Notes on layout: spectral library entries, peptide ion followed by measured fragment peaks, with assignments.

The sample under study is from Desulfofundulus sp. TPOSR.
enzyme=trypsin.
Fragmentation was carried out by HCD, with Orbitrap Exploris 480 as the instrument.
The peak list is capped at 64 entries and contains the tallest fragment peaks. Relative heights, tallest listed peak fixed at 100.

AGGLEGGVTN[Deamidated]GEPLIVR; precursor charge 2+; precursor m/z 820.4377
m=999.551 i=100 <y9>; m=129.103 i=74; m=1212.665 i=73 <y12>; m=898.504 i=53 <y8>; m=783.485 i=30 <y7>; m=271.178 i=28 <a4>
m=1341.714 i=26 <y13>; m=175.120 i=24 <y1>; m=1155.640 i=23 <y11>; m=597.414 i=20 <y5>; m=1342.691 i=17; m=120.081 i=17
m=186.089 i=16 <b3>; m=1129.633 i=14; m=613.332 i=14; m=136.076 i=14; m=811.450 i=13; m=341.221 i=12
m=400.223 i=11 <a5>; m=510.230 i=11; m=274.186 i=10 <y2>; m=741.942 i=10; m=1323.712 i=10 <y13-H2O>; m=299.174 i=10 <b4>
m=143.119 i=10; m=226.159 i=9; m=986.482 i=9; m=936.444 i=9; m=811.936 i=9 <precursor-NH3++>; m=790.461 i=9
m=982.568 i=8; m=1098.619 i=8 <y10>; m=482.248 i=8; m=1343.096 i=8; m=742.434 i=7; m=1099.595 i=7
m=428.212 i=7 <b5>; m=444.260 i=7; m=398.244 i=7; m=591.261 i=7; m=806.411 i=7; m=315.129 i=7
m=770.375 i=7; m=596.306 i=7; m=147.113 i=7; m=213.090 i=6; m=1298.647 i=6; m=539.279 i=6
m=243.107 i=6; m=102.055 i=6 <immonium E>; m=343.368 i=6; m=541.237 i=5; m=542.254 i=5 <b7>; m=175.709 i=5
Probability correct: 0.99

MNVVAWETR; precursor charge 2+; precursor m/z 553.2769
m=525.284 i=100; m=129.103 i=55; m=761.397 i=52 <y6>; m=662.329 i=49 <y5>; m=246.092 i=45 <b2>; m=187.145 i=44
m=723.417 i=44; m=397.188 i=34; m=104.053 i=29 <immonium M>; m=497.285 i=26; m=535.269 i=25; m=425.183 i=24
m=610.371 i=23; m=860.464 i=21 <y7>; m=175.120 i=21 <y1>; m=120.081 i=21; m=593.308 i=18; m=709.437 i=18
m=215.140 i=17; m=157.097 i=17; m=591.287 i=16 <y4>; m=276.170 i=14 <y2>; m=974.511 i=14 <y8>; m=846.413 i=14
m=285.158 i=14; m=345.153 i=14; m=480.222 i=14; m=666.877 i=14; m=706.396 i=13; m=231.150 i=13
m=663.341 i=12; m=286.141 i=12; m=529.317 i=11; m=101.071 i=11; m=822.526 i=11; m=289.135 i=11
m=399.217 i=10; m=244.094 i=10; m=102.055 i=10 <immonium E>; m=110.072 i=10; m=186.125 i=10; m=763.382 i=9
m=278.115 i=9; m=201.125 i=8; m=356.196 i=8; m=226.083 i=8; m=398.244 i=8; m=644.324 i=8 <y5-H2O>
m=439.237 i=7; m=632.346 i=7; m=545.260 i=7; m=414.215 i=7; m=349.190 i=7; m=411.240 i=7
m=416.227 i=6; m=185.166 i=6; m=201.070 i=6; m=325.152 i=6; m=147.113 i=6; m=388.200 i=6
m=264.172 i=5; m=642.406 i=5; m=143.119 i=5; m=513.286 i=5
Probability correct: 0.99